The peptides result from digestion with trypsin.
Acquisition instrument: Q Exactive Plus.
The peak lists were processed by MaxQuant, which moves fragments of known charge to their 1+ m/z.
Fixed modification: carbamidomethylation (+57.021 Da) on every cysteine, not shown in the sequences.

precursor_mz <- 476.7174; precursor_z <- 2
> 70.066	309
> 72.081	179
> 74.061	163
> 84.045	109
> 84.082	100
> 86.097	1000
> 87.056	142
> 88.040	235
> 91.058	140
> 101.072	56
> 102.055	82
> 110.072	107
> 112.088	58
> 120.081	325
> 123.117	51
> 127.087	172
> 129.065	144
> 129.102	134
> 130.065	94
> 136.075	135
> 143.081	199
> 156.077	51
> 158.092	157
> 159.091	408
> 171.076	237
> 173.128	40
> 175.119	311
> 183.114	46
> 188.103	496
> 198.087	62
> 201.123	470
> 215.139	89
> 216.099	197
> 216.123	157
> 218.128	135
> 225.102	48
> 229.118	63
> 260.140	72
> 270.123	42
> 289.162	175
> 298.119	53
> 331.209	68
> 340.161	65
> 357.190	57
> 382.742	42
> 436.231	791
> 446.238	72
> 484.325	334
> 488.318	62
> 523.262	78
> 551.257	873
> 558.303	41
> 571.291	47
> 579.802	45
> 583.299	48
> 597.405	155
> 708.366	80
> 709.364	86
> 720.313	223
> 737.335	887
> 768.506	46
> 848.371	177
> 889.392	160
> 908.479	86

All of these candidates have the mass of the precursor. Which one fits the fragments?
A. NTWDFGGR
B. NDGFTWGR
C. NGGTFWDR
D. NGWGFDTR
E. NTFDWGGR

Answer: A
Counting the matched b and y ions gives 6 for A, 2 for B, 1 for C, 1 for D and 4 for E.

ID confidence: 99%
Matched peaks: 74.061 imm(T), 87.056 a1, 88.040 imm(D), 112.088 imm(R-NH3), 120.081 imm(F), 158.092 y1-NH3, 159.091 imm(W), 175.119 y1, 188.103 a2, 198.087 b2-H2O, 216.099 b2, 289.162 y3, 436.231 y4, 551.257 y5, 720.313 y6-NH3, 737.335 y6